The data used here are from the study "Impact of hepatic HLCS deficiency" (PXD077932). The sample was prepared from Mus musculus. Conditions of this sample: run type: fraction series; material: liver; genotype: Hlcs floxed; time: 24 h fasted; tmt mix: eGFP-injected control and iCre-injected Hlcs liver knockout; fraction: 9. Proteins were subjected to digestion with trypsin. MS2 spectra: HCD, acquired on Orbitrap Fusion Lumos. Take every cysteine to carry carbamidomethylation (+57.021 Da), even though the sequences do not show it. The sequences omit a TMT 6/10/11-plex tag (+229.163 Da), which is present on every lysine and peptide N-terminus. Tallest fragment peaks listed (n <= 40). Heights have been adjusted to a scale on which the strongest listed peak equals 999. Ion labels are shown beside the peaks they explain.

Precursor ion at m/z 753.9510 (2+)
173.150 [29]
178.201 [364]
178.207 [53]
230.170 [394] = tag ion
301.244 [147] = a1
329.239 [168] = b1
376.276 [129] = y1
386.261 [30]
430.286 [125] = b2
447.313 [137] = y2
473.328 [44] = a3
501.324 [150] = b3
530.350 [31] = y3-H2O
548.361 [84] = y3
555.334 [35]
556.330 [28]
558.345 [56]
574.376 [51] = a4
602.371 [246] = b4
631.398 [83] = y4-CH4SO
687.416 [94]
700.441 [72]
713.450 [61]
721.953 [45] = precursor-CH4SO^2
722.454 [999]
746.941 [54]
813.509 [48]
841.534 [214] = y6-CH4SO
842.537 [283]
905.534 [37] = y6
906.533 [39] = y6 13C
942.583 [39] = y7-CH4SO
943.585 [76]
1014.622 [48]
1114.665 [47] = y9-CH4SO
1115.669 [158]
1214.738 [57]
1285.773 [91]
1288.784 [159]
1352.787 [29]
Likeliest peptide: VTATPLM(+15.99)TAK
Posterior probability: 0.99
Modifications: oxidation on M7
Calculated monoisotopic mass: 1505.8893 Da
Precursor error: -1.2 ppm
Backbone bonds with an ion: 7 of 9
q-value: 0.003
Neutral mass: 1505.887 Da